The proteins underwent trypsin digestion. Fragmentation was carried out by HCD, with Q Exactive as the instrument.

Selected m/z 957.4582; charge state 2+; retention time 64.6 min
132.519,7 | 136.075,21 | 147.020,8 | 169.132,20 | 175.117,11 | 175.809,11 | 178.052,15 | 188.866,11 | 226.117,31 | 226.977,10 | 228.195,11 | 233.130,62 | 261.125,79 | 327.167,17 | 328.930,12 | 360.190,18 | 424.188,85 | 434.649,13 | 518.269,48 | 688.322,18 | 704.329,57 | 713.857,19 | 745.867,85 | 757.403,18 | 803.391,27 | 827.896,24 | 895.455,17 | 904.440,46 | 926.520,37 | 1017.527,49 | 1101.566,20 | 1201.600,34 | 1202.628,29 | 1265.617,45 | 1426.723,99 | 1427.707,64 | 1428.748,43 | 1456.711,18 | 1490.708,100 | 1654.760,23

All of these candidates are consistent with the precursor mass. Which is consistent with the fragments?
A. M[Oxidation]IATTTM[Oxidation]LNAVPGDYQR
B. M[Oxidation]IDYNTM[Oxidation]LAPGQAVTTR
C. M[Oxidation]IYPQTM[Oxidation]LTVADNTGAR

The answer is C, M[Oxidation]IYPQTM[Oxidation]LTVADNTGAR. The matched b and y ions number 2 for A, 2 for B and 11 for C.

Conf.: almost certain
Peaks accounted for: 136.075 imm(Y), 175.117 y1, 226.117 int(PQ), 233.130 a2, 261.125 b2, 327.167 int(PQT), 360.190 b3-CH4SO, 424.188 b3, 518.269 y5, 688.322 y13-H2O++, 704.329 y7, 745.867 y14++, 803.391 y8, 904.440 y9, 1017.527 y10, 1265.617 y12, 1426.723 y14-CH4SO, 1490.708 y14